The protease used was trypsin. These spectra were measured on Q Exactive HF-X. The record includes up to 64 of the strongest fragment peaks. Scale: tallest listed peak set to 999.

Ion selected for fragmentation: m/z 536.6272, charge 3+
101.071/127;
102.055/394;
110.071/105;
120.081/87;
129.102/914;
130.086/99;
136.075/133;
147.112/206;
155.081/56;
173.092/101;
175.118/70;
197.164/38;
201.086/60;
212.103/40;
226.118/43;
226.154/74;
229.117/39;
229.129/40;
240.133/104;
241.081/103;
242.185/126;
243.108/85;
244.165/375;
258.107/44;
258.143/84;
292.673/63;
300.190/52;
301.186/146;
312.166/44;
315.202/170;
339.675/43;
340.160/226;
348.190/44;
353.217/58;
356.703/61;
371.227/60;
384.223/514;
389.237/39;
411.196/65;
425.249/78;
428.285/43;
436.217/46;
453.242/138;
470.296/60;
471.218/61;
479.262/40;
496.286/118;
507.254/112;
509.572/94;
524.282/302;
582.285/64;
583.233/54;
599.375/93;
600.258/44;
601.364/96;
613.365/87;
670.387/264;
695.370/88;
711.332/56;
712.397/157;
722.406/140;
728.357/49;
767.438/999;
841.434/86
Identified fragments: {"y8": 767.44, "y1-H2O": 129.10, "y8^2": 384.22, "imm E": 102.06, "y2": 244.17, "internal PGGQIA": 524.28, "y7": 670.39, "internal PGGQ": 340.16, "y1": 147.11, "y3": 315.20, "b6": 712.40, "internal PGGQI": 453.24, "imm Q": 101.07, "b2": 242.19, "y1-NH3": 130.09, "b6-NH3": 695.37, "y6": 613.37, "b7": 841.43, "internal NQ": 243.11, "y2-H2O": 226.15, "b11-NH3^2": 582.29, "b5^2": 292.67, "b6^2": 356.70, "internal LDNQ": 471.22, "b4": 470.30, "internal PG": 155.08, "internal QE": 258.11, "b6-NH3^2": 348.19, "y4": 428.29, "internal PGG": 212.10, "internal LD": 229.12}
ID: LKLDNQEPGGQIAPK
Est. probability: 99%
Next best: n/a
Modifications: none
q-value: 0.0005
Residues the ladder does not order: L1-K2, L3-D4, G10-Q11